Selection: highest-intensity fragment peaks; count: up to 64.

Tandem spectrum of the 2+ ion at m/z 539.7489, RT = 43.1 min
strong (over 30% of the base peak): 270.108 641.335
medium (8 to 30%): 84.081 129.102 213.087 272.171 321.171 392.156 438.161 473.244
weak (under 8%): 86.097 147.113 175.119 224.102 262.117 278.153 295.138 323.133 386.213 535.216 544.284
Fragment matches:
ion	m/z
y1	175.119
internal PD	213.087
internal GPD	270.108
y2	272.171
a4	295.138
y6++	321.171
b4	323.133
y3	386.213
b5	438.161
y4	473.244
b6	535.216
y5	544.284
y6	641.335
Best hit: (pyro)-QGGPDPASNPR (high, 99%)
Modified residues: cyclisation to pyroglutamate on the N-terminus
Formula: C44H67N15O17
Calculated monoisotopic mass: 1077.4839 Da
Backbone bonds with an ion: 7 of 10
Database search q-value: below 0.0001
Protein match: Probable transcriptional regulatory protein PP_1214 (PP_1214, Q88NJ3)
Protein positions: 38-48
Neutral mass: 1077.483 Da
Residues the ladder does not order: Q1-P4

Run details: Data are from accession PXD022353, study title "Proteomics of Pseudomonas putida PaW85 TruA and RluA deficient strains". Source organism: Pseudomonas putida KT2440. Experimental condition: strain: PaW85 (KT2440 isogenic); material: whole cells; genotype: wild type; medium: M9 glucose + casamino acids; time: mid-log phase. Protein digestion was performed with trypsin. The mass spectrometer used for acquisition was LTQ Orbitrap XL.